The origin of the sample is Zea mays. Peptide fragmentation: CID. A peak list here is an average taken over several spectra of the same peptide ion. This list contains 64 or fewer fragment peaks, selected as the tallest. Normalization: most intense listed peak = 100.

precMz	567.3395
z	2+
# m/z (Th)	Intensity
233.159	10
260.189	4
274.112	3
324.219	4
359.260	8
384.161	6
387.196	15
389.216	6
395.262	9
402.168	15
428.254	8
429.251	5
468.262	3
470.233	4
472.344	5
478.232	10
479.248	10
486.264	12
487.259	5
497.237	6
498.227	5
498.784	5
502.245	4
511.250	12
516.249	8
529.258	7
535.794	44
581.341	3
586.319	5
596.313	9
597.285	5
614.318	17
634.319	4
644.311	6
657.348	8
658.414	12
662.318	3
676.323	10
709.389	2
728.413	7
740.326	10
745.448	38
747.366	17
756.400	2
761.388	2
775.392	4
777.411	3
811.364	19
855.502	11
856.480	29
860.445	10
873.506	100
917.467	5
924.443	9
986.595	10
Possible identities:
#1 FIQSWIVIK | 99%
Molecular formula: C57H88N12O12; Explained intensity: 54%; Cleavages seen: 7 of 8; Order not shown by the fragments: I8-K9
Interpreted peaks: 233.159 [a2]; 260.189 [y2]; 274.112 [SW internal]; 359.260 [y3]; 384.161 [QSW-H2O internal]; 387.196 [SWI internal]; 389.216 [b3]; 402.168 [QSW internal]; 428.254 [y7-H2O^2]; 472.344 [y4]; 486.264 [SWIV internal]; 487.259 [SWIV internal+i]; 634.319 [a5]; 644.311 [b5-H2O]; 658.414 [y5]; 662.318 [b5]; 728.413 [y6-NH3]; 745.448 [y6]; 775.392 [b6]; 855.502 [y7-H2O]; 856.480 [b7-H2O]; 873.506 [y7]; 986.595 [y8]